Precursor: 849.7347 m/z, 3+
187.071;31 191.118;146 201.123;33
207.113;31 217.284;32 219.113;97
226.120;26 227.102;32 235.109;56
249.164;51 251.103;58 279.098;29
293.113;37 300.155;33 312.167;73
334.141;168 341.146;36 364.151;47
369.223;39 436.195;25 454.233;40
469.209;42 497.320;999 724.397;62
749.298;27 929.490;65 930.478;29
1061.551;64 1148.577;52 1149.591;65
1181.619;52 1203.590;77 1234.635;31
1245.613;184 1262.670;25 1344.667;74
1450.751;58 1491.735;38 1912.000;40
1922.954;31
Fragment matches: 497.32 y4+, 249.16 y4++, 929.49 y8+, 1245.61 y11+, 1344.67 y12+, 1491.74 y13+, 219.11 b2+, 334.14 b3+, 1181.62 y11-CH4SO+, 191.12 a2+, 187.07 int. AD, 251.10 int. DY-CO, 279.10 int. DY, 293.11 int. YE
Proposed peptide: FADYETDLTFVGC(cam)VGM(ox)LDPPRK
Assignment confidence: fairly high, 90%
Modified residues: carbamidomethylation on C13 and oxidation on M16; Share of listed intensity explained: 65%; Bonds covered: 7 of 21; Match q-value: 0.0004; Neutral mass: 2546.182 Da

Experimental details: Sample organism: Danio rerio. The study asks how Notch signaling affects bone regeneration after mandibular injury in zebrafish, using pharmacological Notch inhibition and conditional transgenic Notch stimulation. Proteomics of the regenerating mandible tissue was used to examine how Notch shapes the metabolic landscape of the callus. Recorded for this sample: material: regenerating mandible tissue. Proteolysis was carried out with trypsin. Source instrument: Q Exactive HF. The peak lists were processed by MaxQuant, which moves fragments of known charge to their 1+ m/z.